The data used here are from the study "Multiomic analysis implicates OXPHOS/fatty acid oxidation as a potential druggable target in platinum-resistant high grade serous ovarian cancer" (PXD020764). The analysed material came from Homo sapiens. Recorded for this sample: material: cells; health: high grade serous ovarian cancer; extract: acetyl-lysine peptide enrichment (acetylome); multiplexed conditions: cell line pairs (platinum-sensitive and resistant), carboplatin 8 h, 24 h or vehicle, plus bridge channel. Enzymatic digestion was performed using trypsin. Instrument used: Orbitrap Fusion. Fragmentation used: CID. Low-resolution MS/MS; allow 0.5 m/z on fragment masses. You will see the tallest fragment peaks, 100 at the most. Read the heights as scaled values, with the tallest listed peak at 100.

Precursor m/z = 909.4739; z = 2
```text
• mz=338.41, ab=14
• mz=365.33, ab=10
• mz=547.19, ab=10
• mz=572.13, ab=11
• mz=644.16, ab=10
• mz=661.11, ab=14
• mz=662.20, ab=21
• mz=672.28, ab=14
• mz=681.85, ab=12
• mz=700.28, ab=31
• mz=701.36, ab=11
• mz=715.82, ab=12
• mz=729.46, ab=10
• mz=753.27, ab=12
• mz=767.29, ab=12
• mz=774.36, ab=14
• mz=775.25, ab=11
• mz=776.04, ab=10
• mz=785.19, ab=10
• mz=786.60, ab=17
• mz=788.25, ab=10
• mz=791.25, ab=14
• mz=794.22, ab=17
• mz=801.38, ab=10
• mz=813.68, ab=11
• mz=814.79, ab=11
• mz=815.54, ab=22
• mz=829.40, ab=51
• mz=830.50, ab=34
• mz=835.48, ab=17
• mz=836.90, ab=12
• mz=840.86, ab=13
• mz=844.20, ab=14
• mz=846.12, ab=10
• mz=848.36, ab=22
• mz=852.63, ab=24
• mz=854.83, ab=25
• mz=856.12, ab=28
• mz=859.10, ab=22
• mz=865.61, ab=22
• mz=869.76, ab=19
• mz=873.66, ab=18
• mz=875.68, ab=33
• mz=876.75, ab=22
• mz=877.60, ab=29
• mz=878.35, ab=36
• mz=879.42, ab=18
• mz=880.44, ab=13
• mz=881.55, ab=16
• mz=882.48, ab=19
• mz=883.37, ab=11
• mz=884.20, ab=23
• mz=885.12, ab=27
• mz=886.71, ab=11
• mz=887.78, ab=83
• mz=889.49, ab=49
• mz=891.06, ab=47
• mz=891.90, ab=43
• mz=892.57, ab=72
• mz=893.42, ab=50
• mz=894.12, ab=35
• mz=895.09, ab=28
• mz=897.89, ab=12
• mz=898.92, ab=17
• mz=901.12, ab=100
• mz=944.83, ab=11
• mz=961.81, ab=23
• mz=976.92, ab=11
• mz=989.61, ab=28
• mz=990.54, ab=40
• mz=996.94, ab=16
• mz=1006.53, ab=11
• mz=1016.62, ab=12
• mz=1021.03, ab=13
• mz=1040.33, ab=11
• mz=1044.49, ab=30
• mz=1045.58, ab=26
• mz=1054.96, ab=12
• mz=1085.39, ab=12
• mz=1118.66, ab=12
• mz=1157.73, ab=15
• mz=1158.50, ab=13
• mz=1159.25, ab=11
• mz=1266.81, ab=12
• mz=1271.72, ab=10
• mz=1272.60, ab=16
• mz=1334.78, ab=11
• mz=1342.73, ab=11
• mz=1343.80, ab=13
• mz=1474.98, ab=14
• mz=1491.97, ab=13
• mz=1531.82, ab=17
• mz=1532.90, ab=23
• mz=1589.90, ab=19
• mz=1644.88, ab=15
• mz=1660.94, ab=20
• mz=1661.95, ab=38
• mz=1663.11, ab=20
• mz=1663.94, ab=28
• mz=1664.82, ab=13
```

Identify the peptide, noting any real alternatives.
{"(+229.16)-GPTSQESQLNAMK(+42.01)R": 0.99}

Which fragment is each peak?
829.40 b(6) | 830.50 b(6) isotope | 700.28 b(5) | 1044.49 b(8) | 989.61 y(8) | 1531.82 y(13) | 1157.73 b(9) | 672.28 a(5) | 774.36 y(6) | 1118.66 y(9) | 1342.73 b(11) | 701.36 b(5) isotope | 572.13 b(4) | 1271.72 b(10) | 547.19 y(4) | 801.38 a(6)

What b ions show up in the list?
b4, b5, b6, b8, b9, b10 and b11.